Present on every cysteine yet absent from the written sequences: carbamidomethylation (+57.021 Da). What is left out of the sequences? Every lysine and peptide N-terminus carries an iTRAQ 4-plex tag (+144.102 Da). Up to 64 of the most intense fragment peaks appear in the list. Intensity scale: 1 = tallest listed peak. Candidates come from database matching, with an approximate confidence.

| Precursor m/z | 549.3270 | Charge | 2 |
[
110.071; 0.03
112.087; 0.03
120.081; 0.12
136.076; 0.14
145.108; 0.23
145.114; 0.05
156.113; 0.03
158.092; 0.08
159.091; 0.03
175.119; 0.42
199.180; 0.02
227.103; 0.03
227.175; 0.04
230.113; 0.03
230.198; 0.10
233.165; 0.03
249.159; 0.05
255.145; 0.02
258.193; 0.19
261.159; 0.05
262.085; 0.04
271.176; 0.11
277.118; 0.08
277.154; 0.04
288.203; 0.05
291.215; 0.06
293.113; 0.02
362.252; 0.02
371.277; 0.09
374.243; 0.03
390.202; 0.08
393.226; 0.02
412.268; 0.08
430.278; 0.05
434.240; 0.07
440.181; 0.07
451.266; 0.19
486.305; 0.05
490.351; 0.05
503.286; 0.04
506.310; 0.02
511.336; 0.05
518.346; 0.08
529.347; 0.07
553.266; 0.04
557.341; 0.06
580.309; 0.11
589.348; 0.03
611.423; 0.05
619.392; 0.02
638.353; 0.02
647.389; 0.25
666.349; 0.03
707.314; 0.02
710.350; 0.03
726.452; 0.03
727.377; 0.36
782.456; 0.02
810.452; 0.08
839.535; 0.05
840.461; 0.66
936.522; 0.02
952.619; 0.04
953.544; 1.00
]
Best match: LLFEYLR [99%]
PTMs: only the fixed ones
Mass error: -0.7 ppm
Bond coverage: 6 of 6
Source protein: Histidine--tRNA ligase, mitochondrial (Hars2, Q99KK9)
Location: 304-310
Taxon: Mus musculus
Precursor neutral mass: 1096.639 Da
Residues whose order the peaks leave open: none
What each peak is: y1 (175.12); y2 (288.20); y3 (451.27); y4 (580.31); y5 (727.38); y6 (840.46); b1 (258.19); b2 (371.28); b3 (518.35); b4 (647.39); b5 (810.45); y1-NH3 (158.09); y2-NH3 (271.18); y3-NH3 (434.24); y5-NH3 (710.35); a1 (230.20); a3 (490.35); a4 (619.39); a5 (782.46); int(LF-CO) (233.17); int(YL-CO) (249.16); int(LF) (261.16); int(FE) (277.12); int(YL) (277.15); int(EY) (293.11); int(LFE) (390.20); int(FEY) (440.18); int(LFEY) (553.27); immonium R-NH3 (112.09); immonium F (120.08); immonium Y (136.08); whole tag (145.11)

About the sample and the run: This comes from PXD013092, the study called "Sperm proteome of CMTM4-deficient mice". The sample originates from Mus musculus. The sample was digested using trypsin. Instrument: Q Exactive.